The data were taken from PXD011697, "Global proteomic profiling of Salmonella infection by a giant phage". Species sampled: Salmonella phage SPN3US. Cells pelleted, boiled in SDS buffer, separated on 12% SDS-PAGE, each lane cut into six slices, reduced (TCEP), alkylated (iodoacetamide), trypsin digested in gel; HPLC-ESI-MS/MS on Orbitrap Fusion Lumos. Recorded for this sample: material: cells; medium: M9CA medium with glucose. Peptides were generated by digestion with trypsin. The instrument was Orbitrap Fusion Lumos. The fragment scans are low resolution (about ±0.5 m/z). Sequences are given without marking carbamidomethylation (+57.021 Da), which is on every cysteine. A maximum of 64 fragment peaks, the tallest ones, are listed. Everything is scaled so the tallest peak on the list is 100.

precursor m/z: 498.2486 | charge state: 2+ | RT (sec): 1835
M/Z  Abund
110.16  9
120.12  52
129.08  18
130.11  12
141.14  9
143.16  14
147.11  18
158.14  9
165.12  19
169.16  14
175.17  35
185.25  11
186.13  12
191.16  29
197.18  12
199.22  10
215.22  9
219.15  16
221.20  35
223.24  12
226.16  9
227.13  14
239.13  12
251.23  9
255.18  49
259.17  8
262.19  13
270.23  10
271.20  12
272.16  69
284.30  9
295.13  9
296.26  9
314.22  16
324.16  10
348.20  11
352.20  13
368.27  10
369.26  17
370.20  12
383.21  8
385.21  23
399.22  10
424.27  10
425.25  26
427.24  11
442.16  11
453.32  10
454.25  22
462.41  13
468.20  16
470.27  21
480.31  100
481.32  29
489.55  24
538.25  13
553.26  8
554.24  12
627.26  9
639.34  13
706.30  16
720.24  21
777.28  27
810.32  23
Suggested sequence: ANGNTLYSR (99%)
Chemical formula: C41H66N14O15 | Monoisotopic mass: 994.4832 Da | Precursor mass error: -0.6 ppm | Share of listed intensity explained: 19% | Backbone bonds with an ion: 6 of 8 | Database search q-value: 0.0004 | From protein: Virion structural protein (SPN3US_0149, G5DEP2) | Organism: Salmonella phage | Order not shown by the fragments: A1-N2, G3-N4
Ions assigned: [(158.14, "a2 or y1-NH3"), (169.16, "b2-NH3"), (175.17, "y1"), (186.13, "b2"), (215.22, "a3"), (226.16, "b3-NH3"), (262.19, "y2"), (425.25, "y3"), (489.55, "precursor-H2O 2+"), (538.25, "y4"), (553.26, "b6-H2O"), (554.24, "b6-NH3"), (639.34, "y5"), (810.32, "y7")]